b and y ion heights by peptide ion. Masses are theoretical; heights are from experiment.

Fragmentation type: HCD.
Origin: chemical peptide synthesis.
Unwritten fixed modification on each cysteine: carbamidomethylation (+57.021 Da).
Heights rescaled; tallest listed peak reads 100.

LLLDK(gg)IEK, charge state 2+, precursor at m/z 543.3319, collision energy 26
147.113 6 y1
227.175 41 b2
276.155 3 y2
340.259 3 b3
389.239 3 y3
430.248 19 y6(2+)
455.286 1 b4
486.790 10 y7(2+)
631.377 8 y4
697.424 2 b5
746.404 30 y5
810.508 3 b6
859.488 100 y6
939.551 4 b7
972.572 17 y7

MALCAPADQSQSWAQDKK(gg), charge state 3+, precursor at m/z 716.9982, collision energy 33
203.085 98 b2
261.156 39 y1
316.169 32 b3
389.251 51 y2
476.200 14 b4
504.278 53 y3
547.237 25 b5
632.336 35 y4
644.289 3 b6
703.373 100 y5
715.327 12 b7
753.353 4 y12(2+)
801.879 79 y13(2+)
830.354 6 b8
837.398 20 y14(2+)
889.453 48 y6
917.413 8 y15(2+)
976.485 69 y7
1104.543 14 y8
1191.575 31 y9
1319.634 7 y10
1434.661 9 y11
1505.698 4 y12
1602.751 10 y13

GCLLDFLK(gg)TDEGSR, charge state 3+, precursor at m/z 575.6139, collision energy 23
175.119 1 y1
218.059 48 b2
319.172 8 y3
331.143 26 b3
332.648 4 y6(2+)
444.228 7 b4
448.215 12 y4
453.717 28 y7(2+)
510.259 11 y8(2+)
531.276 10 b8(2+)
559.254 4 b5
563.242 15 y5
581.800 3 b9(2+)
583.794 18 y9(2+)
639.313 5 b10(2+)
641.307 45 y10(2+)
664.290 34 y6
697.849 80 y11(2+)
703.835 1 b11(2+)
706.323 5 b6
754.391 100 y12(2+)
819.407 7 b7
906.428 6 y7
1019.512 2 y8
1061.545 2 b8

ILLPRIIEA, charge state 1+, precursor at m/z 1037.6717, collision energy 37
219.098 3 y2
227.175 100 b2
340.259 18 b3
593.413 58 b5
601.367 5 y5
698.420 67 y6
706.497 14 b6
811.504 13 y7
819.581 12 b7
924.588 5 y8
948.624 39 b8

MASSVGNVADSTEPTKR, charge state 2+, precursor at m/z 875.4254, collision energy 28
175.119 17 y1
203.085 12 b2
290.117 8 b3
303.214 2 y2
377.149 10 b4
476.217 8 b5
501.314 49 y4
533.239 2 b6
609.310 5 y11(2+)
630.357 9 y5
637.820 21 y12(2+)
647.282 6 b7
687.355 16 y13(2+)
730.871 21 y14(2+)
746.350 22 b8
774.387 60 y15(2+)
809.905 14 y16(2+)
817.387 6 b9
818.437 48 y7
932.414 10 b10
933.464 36 y8
1004.501 100 y9
1019.446 1 b11
1103.569 25 y10
1120.494 1 b12
1217.612 25 y11
1249.536 3 b13
1274.634 97 y12
1373.702 10 y13
1460.734 6 y14
1547.766 5 y15

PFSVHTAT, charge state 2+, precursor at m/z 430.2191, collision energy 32
120.066 26 y1
191.103 12 y2
245.128 30 b2
284.648 100 b5(2+)
332.160 21 b3
335.171 52 b6(2+)
370.690 7 b7(2+)
429.209 48 y4
431.229 21 b4
568.288 24 b5
615.310 24 y6
669.336 2 b6
762.378 28 y7

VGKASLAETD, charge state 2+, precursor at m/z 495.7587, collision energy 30
134.045 28 y1
157.097 5 b2
235.092 100 y2
285.192 5 b3
314.195 4 b7(2+)
356.229 7 b4
364.135 4 y3
378.716 9 b8(2+)
429.240 10 b9(2+)
443.261 4 b5
556.345 19 b6
627.382 28 b7
756.425 59 b8
834.420 4 y8
857.473 5 b9
891.442 12 y9

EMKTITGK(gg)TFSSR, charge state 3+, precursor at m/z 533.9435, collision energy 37
175.119 20 y1
262.151 7 y2
349.183 33 y3
389.185 2 b3
420.222 3 y6(2+)
496.251 54 y4
502.266 2 b8(2+)
597.299 100 y5
603.317 5 b5
606.323 2 y10(2+)
704.365 2 b6
839.437 7 y6
896.458 11 y7
997.506 9 y8
1110.590 3 y9
1211.638 3 y10

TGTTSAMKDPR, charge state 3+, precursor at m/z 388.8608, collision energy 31
159.076 12 b2
175.119 17 y1
258.150 2 y4(2+)
272.172 100 y2
323.671 2 y5(2+)
359.189 3 y6(2+)
361.172 2 b4
387.199 6 y3
402.705 6 y7(2+)
453.229 4 y8(2+)
503.753 3 y9(2+)
515.294 9 y4
532.264 4 y10(2+)
646.334 10 y5
717.371 8 y6
804.403 11 y7
905.451 4 y8

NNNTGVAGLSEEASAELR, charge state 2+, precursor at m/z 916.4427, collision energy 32
175.119 7 y1
229.093 21 b2
288.203 13 y2
343.136 9 b3
417.246 4 y3
444.184 6 b4
488.283 4 y4
501.205 5 b5
575.315 7 y5
600.274 2 b6
646.352 14 y6
775.394 12 y7
904.437 13 y8
991.469 42 y9
1104.553 15 y10
1161.575 72 y11
1232.612 100 y12
1331.680 15 y13
1388.702 40 y14
1489.749 17 y15
1603.792 6 y16

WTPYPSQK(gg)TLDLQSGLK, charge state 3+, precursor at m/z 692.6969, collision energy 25
147.113 1 y1
288.134 20 b2
404.250 2 y4
532.309 2 y5
608.848 2 y10(2+)
645.393 5 y6
716.394 2 y12(2+)
760.420 10 y7
764.920 64 y13(2+)
846.452 8 y14(2+)
873.504 6 y8
894.978 100 y15(2+)
945.502 7 y16(2+)
974.552 7 y9
1216.690 2 y10
1528.833 2 y13

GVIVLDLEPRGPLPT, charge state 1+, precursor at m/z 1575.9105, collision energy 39
157.097 7 b2
217.118 37 y2
270.181 63 b3
369.250 25 b4
482.334 5 b5
484.277 8 y5
597.361 12 b6
640.378 4 y6
737.430 100 y7
979.557 52 y9
1092.641 11 b10